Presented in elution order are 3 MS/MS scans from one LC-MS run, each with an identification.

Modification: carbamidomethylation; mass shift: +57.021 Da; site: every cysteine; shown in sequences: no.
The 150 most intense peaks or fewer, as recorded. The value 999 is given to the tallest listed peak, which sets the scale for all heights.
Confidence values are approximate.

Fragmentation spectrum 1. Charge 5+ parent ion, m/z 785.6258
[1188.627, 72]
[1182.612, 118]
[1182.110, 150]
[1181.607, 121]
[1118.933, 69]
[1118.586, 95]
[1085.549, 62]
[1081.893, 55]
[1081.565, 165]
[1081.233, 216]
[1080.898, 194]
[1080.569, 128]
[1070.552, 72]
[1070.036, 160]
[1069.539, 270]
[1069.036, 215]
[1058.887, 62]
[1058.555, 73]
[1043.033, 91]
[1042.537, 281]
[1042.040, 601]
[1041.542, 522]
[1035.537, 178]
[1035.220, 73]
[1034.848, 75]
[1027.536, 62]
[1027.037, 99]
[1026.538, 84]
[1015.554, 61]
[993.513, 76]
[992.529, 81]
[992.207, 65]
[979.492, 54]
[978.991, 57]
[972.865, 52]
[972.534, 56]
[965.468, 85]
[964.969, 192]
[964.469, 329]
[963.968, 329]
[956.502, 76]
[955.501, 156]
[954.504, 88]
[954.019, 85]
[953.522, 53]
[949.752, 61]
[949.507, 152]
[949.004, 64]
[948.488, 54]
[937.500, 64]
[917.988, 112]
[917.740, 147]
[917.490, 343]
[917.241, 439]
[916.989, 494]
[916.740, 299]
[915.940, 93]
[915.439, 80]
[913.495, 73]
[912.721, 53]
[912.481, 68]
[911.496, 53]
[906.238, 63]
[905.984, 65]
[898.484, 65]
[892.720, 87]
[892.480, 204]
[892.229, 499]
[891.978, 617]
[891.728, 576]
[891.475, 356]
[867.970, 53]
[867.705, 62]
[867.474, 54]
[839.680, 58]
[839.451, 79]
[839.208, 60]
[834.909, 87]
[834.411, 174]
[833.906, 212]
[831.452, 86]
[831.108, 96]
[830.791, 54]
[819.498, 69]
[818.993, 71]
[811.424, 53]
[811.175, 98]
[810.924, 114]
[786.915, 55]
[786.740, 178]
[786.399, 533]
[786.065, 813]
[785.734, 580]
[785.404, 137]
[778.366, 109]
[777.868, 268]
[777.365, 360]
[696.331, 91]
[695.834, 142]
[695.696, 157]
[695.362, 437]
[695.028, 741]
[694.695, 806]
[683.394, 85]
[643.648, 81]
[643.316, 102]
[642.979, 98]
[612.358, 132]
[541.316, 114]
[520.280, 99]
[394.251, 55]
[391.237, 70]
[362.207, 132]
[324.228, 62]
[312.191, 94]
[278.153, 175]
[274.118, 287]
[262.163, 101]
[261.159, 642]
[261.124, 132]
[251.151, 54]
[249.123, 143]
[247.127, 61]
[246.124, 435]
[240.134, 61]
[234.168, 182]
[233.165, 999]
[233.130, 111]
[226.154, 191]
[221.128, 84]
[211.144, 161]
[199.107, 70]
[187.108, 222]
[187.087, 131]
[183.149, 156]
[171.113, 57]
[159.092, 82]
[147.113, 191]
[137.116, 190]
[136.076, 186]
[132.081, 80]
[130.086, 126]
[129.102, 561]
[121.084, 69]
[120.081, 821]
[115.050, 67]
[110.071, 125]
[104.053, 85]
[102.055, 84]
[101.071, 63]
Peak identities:
- Q immonium, 101.071
- E immonium, 102.055
- M immonium, 104.053
- H immonium, 110.071
- F immonium, 120.081
- F immonium M+1, 121.084
- y1-18, 129.102
- y1-17, 130.086
- Y immonium, 136.076
- y1, 147.113
- a2, 233.165
- a2 M+1, 234.168
- y2-17, 261.124
- b2, 261.159
- b2 M+1, 262.163
- y2, 278.153
- int. TPL, 312.191
- int. PLL, 324.228
- b3, 362.207
- y3, 391.237
- y4, 520.280
- y17^3, 642.979
- y17^3 M+1, 643.316
- y17^3 M+2, 643.648
- y13^2, 695.834
- y13^2 M+1, 696.331
- y14^2, 777.365
- y14^2 M+1, 777.868
- y14^2 M+2, 778.366
- y15^2, 833.906
- y15^2 M+1, 834.411
- y15^2 M+2, 834.909
- y16^2, 915.439
- y16^2 M+1, 915.940
- y25^3, 954.504
- y17^2, 963.968
- y17^2 M+1, 964.469
- y17^2 M+2, 964.969
- y17^2 M+3, 965.468
- y19^2, 1069.036
- y19^2 M+1, 1069.539
- y19^2 M+2, 1070.036
- y28^3, 1080.569
- y28^3 M+1, 1080.898
- y28^3 M+2, 1081.233
- y28^3 M+3, 1081.565
- y21^2, 1181.607
- y21^2 M+1, 1182.110
- y21^2 M+2, 1182.612
Call: IFTPLLHQIELEKPKPIPYIYGSRGPTEADELMK
Conf.: almost certain, 99%

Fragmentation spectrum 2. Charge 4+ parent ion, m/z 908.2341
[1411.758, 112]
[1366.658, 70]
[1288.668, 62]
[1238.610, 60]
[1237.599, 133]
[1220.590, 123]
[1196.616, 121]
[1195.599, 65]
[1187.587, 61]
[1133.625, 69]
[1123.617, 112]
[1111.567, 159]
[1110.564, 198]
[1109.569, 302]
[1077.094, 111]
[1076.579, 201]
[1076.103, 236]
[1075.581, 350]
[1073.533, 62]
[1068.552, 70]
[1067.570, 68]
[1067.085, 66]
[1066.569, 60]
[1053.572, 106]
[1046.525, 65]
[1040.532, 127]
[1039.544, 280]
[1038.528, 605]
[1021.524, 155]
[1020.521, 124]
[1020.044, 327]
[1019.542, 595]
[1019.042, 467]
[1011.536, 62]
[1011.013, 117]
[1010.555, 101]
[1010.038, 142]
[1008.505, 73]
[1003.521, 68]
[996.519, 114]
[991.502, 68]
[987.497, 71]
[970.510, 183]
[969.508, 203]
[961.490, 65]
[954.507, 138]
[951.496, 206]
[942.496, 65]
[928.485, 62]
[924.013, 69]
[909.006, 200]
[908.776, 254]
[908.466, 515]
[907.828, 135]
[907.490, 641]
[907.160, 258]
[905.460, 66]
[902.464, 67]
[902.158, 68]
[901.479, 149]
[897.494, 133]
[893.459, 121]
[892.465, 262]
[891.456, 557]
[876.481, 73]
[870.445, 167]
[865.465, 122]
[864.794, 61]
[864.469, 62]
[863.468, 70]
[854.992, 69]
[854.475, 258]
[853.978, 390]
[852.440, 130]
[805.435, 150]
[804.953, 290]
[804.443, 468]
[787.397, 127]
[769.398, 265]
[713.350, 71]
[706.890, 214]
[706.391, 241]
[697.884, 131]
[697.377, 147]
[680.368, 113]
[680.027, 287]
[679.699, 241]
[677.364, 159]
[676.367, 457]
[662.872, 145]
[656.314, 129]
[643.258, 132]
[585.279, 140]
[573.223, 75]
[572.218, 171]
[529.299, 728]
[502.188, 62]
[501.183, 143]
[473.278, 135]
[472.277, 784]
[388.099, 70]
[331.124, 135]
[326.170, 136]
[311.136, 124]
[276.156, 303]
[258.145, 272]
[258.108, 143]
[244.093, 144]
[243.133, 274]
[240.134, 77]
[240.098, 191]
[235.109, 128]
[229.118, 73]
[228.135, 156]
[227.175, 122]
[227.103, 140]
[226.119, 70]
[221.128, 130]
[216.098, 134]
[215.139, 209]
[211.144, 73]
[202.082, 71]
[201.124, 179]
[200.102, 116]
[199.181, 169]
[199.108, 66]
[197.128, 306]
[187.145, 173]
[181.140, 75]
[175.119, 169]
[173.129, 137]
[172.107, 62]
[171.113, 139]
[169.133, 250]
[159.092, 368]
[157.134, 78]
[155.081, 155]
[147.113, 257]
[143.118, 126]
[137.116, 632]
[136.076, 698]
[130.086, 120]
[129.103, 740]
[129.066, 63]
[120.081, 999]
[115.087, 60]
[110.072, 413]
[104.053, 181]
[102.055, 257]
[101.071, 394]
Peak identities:
- Q immonium, 101.071
- E immonium, 102.055
- H immonium, 110.072
- F immonium, 120.081
- int. GA, 129.066
- y1-18, 129.103
- y1-17, 130.086
- y1, 147.113
- int. GP, 155.081
- int. PV-28, 169.133
- int. QA-28, 172.107
- int. TV-28, 173.129
- int. LT-28, 187.145
- int. PV, 197.128
- int. LL-28, 199.181
- int. QA, 200.102
- int. TV, 201.124
- int. SN, 202.082
- int. LT, 215.139
- int. SQ, 216.098
- int. LL, 227.175
- int. NL, 228.135
- int. VE, 229.118
- int. FS, 235.109
- int. EQ-18, 240.098
- int. EL, 243.133
- int. NE, 244.093
- int. EQ, 258.108
- y2-18, 258.145
- y2, 276.156
- int. PVE, 326.170
- int. SNE, 331.124
- y4, 472.277
- y4 M+1, 473.278
- y5, 529.299
- b6, 585.279
- b7, 656.314
- b13^2, 662.872
- y6, 676.367
- b20^3, 679.699
- b20^3 M+1, 680.027
- b14-18^2, 697.377
- b14-18^2 M+1, 697.884
- b14^2, 706.391
- b14^2 M+1, 706.890
- b8, 769.398
- y7-17, 787.397
- b16^2, 804.443
- b9-18, 852.440
- b17^2, 853.978
- b17^2 M+1, 854.475
- b9, 870.445
- y8, 891.456
- y8 M+1, 892.465
- b18^2, 897.494
- b27^3, 942.496
- b10-18, 951.496
- b19^2, 954.507
- b10, 969.508
- b10 M+1, 970.510
- b20-18^2, 1010.038
- b20^2, 1019.042
- b20^2 M+1, 1019.542
- b20^2 M+2, 1020.044
- y9-18, 1020.521
- y9-18 M+1, 1021.524
- y9, 1038.528
- b21-18^2, 1066.569
- b21-17^2, 1067.085
- b21^2, 1075.581
- y10, 1109.569
- y10 M+1, 1110.564
- y10 M+2, 1111.567
- b22-17^2, 1123.617
- y11-17, 1220.590
- y11, 1237.599
- y11 M+1, 1238.610
- y12, 1366.658
- b14, 1411.758
Call: FATHGAALTVKNLSPVVSNELLEQAFSQFGPVEK with an M+1 precursor
Conf.: highly likely, 90%

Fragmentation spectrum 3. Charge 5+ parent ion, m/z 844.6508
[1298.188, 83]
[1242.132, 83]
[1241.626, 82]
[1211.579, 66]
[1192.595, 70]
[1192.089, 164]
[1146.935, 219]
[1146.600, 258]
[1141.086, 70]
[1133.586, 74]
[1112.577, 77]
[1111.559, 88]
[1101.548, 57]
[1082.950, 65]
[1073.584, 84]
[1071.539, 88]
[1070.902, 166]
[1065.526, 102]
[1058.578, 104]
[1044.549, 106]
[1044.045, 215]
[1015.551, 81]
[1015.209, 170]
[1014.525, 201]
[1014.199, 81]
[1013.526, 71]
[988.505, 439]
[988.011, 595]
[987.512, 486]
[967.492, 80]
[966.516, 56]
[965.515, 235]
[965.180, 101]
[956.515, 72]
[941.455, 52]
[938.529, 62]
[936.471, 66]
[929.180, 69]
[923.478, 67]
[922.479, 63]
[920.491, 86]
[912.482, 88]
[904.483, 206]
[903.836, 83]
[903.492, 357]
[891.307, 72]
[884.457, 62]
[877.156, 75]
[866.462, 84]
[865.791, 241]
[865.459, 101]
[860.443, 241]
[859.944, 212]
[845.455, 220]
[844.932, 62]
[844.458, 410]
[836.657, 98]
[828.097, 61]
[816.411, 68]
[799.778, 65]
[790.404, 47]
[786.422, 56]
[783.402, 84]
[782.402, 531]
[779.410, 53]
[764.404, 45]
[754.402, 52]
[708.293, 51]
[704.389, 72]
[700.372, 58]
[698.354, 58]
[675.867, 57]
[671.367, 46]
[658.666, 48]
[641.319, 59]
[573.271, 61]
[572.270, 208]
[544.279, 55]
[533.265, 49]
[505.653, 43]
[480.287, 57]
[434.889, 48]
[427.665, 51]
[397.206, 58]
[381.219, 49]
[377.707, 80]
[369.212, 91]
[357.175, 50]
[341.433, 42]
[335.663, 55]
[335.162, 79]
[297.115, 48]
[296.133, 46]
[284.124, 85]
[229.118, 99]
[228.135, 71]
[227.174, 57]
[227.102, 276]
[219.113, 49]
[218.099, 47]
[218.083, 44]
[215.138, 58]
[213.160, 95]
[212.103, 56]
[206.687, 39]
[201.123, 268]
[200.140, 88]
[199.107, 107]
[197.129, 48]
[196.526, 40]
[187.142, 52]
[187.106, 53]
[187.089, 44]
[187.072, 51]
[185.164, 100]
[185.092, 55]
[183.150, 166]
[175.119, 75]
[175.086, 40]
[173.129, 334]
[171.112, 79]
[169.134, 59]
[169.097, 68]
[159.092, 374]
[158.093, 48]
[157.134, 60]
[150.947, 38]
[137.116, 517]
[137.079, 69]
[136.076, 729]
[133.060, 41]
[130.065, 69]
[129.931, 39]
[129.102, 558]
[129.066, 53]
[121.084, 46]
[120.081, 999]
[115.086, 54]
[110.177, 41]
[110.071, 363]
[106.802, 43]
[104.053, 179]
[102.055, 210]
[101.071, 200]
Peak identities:
- Q immonium, 101.071
- E immonium, 102.055
- H immonium, 110.071
- b3-18^2, 120.081
- y1-17, 158.093
- W immonium, 159.092
- y1, 175.119
- b2, 200.140
- int. PEG, 284.124
- int. TGH, 296.133
- b7^2, 335.162
- b7^2 M+1, 335.663
- int. EQV, 357.175
- int. LPEG, 397.206
- b11^2, 533.265
- int. PEGLF, 544.279
- b6, 572.270
- b6 M+1, 573.271
- y16^3, 658.666
- y5-18, 671.367
- a8, 754.402
- b8-18, 764.404
- b8, 782.402
- b8 M+1, 783.402
- y22^3, 865.459
- y22^3 M+1, 865.791
- y7, 904.483
- y24^3, 965.180
- y24^3 M+1, 965.515
- y16^2, 987.512
- y16^2 M+1, 988.011
- y16^2 M+2, 988.505
- y25^3, 1014.199
- y25^3 M+1, 1014.525
- y17^2, 1044.045
- y17^2 M+1, 1044.549
- b11, 1065.526
- y27^3, 1070.902
- y18^2, 1112.577
- y19^2, 1141.086
Call: AKGGEEPLPEGLFWLLVTGHIPTEEQVSWLSKEWAKR with an M+1 precursor
Conf.: highly likely, 90%

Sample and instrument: The sample analysed here came from Homo sapiens. The study combines limited proteolysis with SILAC to find proteins whose conformation differs between the non-tumorigenic breast epithelial cell line MCF-10A and the breast cancer cell line MCF-7. Lysates from the two labelled cell lines were mixed and digested either with proteinase K then trypsin, or with trypsin alone. MCF-7 versus MCF-7 mixes served as a null control. Recorded for this sample: strain: MCF-7; material: cell lysate; method: SILAC, Q Exactive; silac pair: MCF-7 vs MCF-7 control. Digestion: trypsin. Fragmentation was carried out by HCD.